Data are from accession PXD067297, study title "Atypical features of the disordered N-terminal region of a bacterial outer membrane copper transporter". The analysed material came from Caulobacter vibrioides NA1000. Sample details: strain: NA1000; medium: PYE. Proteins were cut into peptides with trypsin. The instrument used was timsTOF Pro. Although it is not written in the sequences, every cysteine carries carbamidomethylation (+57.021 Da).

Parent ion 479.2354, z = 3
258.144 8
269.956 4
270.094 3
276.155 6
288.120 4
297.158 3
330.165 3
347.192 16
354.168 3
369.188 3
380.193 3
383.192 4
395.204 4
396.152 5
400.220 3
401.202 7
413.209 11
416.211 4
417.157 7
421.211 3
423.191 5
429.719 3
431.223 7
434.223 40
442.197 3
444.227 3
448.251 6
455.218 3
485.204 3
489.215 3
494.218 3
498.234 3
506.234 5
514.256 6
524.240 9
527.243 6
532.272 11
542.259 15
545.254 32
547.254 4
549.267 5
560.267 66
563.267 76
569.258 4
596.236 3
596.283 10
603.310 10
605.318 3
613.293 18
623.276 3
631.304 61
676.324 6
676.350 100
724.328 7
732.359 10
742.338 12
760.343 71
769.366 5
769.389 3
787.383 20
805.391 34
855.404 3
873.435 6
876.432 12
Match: KGGTSEAEIESAEK
Confidence: 99%
Modifications: none
Precursor error: +0.4 ppm
Intensity explained: 79%
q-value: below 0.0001
Protein match: Leucine--tRNA ligase (leuS, B8GW27)
Protein's organism: Caulobacter vibrioides
Precursor neutral mass: 1434.684 Da
Order not shown by the fragments: K1-S5, E13-K14
Identified fragments: y2 = 276.155, y3 = 347.192, y4 = 434.223, y5 = 563.267, y6 = 676.350, y7 = 805.391, y8 = 876.432, b5 = 431.223, b6 = 560.267, b7 = 631.304, b8 = 760.343, b9 = 873.435, b11^2 = 545.254, y2-18 = 258.144, y3-17 = 330.165, y4-18 = 416.211, y7-18 = 787.383, y8-18^2 = 429.719, b5-18 = 413.209, b6-18 = 542.259, b7-18 = 613.293, b8-18 = 742.338, a6 = 532.272, a7 = 603.310, int. SEA = 288.120, int. IESA = 401.202